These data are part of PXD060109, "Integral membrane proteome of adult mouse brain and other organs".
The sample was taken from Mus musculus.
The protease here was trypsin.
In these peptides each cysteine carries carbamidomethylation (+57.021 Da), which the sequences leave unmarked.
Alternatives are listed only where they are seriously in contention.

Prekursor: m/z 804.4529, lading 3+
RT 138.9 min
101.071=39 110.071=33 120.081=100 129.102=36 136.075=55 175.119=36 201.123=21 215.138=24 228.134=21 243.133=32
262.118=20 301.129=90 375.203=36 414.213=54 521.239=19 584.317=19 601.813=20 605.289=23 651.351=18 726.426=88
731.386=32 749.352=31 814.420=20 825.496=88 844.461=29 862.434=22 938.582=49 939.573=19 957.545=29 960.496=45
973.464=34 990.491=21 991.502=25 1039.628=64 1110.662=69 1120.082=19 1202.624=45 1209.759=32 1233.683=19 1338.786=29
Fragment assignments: y(1) (175.119), y(6) (726.426), y(7) (825.496), y(8) (938.582), y(9) (1039.628), y(10) (1110.662), y(12) (1338.786), b(2) (301.129), b(3) (414.213), b(5) (584.317), b(6) (731.386), b(8) (960.496), b(10) (1202.624), b(10)++ (601.813), b(11)++ (651.351), b(7)-H2O (814.420), TL internal (215.138), LE internal (243.133), imm. Q (101.071), imm. H (110.071), imm. F (120.081), imm. Y (136.075)
Rank 1: YHIVAFTQLEVATLVSTLHIR, probability 0.99
PTMs: none
Monoisotopic mass: 2410.3373 Da
Precursor error: -0.2 ppm
Explained intensity: 70%
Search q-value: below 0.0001
From protein: Stabilin-2 (Stab2, Q8R4U0)
Observed mass: 2410.337 Da
Order taken from the database: Y1-H2, V4-A5, T7-Q8, S16-I20